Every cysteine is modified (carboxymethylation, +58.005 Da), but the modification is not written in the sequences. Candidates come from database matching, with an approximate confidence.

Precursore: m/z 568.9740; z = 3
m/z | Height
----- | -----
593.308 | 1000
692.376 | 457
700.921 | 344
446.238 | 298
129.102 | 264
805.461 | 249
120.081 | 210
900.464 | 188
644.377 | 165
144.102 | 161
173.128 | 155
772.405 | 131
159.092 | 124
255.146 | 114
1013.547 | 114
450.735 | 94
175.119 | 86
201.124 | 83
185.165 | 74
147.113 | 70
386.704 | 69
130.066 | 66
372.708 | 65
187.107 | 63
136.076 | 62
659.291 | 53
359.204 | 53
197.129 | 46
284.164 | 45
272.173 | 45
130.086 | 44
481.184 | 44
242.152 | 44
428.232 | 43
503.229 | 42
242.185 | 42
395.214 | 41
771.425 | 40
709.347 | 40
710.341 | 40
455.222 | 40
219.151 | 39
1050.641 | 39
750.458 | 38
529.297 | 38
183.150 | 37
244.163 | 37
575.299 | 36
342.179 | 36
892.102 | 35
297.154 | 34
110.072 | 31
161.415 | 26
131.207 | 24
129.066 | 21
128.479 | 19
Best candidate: LKEASGWQLVFSSPR
Confidence in the match: 0.99
Chemical formula: C78H121N21O22
Monoisotopic mass: 1703.8995 Da
Precursor mass error: +0.4 ppm
Matched intensity: 59%
Bond coverage: 10 of 14
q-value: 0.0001
Organism: Homo sapiens
Assigned peaks: 593.308 -> y5, 692.376 -> y6, 446.238 -> y4, 805.461 -> y7, 120.081 -> imm F, 900.464 -> b8, 772.405 -> b7, 159.092 -> imm W, 255.146 -> y2-NH3, 1013.547 -> b9, 450.735 -> b8^2, 175.119 -> y1, 386.704 -> b7^2, 359.204 -> y3, 272.173 -> y2, 242.152 -> int. QL, 428.232 -> y4-H2O, 242.185 -> b2, 529.297 -> b5, 575.299 -> y5-H2O, 342.179 -> y3-NH3, 297.154 -> y5^2

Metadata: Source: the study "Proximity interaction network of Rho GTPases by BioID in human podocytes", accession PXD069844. The sample under study is from Homo sapiens. Sample conditions: material: immortalized podocytes, streptavidin pulldown; treatment: BioID bait Cdc42; genotype: wild type. Proteins were proteolysed with trypsin. MS/MS acquired on Orbitrap Fusion.